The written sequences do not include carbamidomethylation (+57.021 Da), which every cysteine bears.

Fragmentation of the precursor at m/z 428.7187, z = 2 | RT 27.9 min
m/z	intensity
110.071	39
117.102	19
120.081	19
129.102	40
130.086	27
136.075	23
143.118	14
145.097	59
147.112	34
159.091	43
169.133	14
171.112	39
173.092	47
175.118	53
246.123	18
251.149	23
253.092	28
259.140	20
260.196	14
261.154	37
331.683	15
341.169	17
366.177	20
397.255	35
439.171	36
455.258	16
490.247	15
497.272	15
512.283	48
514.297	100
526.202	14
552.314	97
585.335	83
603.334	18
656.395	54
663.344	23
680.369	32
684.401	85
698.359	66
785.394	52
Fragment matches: {"147.112": "y1", "260.196": "y2", "397.255": "y3", "512.283": "y4", "698.359": "y5", "785.394": "y6", "129.102": "y1-H2O", "130.086": "y1-NH3", "341.169": "y5-NH3(2+)", "366.177": "internal DHL", "439.171": "internal WDH", "526.202": "internal SWDH", "110.071": "immonium H", "159.091": "immonium W"}
Call: ASWDHLK
Probability: 99%
Modified residues: none
Mass error: -1.2 ppm
Intensity explained: 33%
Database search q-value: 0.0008

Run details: Taxon: Mus musculus. Heart proteins fractionated into myofilament and cytoplasmic fractions; digestion on S-Trap 96-well plates following the manufacturer's protocol; LC-MS/MS on a Q Exactive. Sample conditions: material: heart. Enzymatic digestion was performed using trypsin. MS instrument: Q Exactive.